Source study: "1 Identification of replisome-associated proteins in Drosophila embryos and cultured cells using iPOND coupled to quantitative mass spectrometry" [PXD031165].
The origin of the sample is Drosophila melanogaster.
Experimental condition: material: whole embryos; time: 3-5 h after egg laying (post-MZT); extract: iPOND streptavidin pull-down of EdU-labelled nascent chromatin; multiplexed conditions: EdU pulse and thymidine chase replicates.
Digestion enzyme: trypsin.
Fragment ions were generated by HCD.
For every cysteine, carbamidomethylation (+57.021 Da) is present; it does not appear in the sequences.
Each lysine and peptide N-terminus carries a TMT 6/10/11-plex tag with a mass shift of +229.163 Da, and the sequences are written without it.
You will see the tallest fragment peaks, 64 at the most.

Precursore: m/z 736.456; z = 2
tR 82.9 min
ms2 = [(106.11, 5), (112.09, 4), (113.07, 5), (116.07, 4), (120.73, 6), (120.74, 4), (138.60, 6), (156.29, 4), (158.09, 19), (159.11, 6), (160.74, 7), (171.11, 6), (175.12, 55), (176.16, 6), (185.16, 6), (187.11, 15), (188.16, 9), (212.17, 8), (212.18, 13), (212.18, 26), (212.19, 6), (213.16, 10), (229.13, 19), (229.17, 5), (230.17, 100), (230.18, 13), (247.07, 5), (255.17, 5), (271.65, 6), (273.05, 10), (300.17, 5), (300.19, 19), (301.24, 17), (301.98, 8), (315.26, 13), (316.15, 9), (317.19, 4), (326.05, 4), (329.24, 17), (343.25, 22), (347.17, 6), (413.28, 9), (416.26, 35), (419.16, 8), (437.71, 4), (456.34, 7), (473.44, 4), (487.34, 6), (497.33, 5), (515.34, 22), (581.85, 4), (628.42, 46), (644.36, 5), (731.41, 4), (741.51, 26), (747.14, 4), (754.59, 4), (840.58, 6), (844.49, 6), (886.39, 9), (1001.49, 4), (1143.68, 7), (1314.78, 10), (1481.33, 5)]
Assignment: VSVLIVTDVAAR (prob. 99%)
Backbone bonds with an ion: 8 of 11 | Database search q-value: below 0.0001
Ion assignments: R-NH3 immonium at 112.09 | y1-NH3 at 158.09 | y1 at 175.12 | y2-NH3 at 229.13 | tag ion at 230.17 | y3-NH3 at 300.17 | int. SVL at 300.19 | a1 at 301.24 | int. VTD at 316.15 | y3 at 317.19 | b1 at 329.24 | int. SVLI at 413.28 | y4 at 416.26 | a3 at 487.34 | b3-H2O at 497.33 | b3 at 515.34 | b4 at 628.42 | y7 at 731.41 | b5 at 741.51 | b6 at 840.58 | y8 at 844.49 | y11 at 1143.68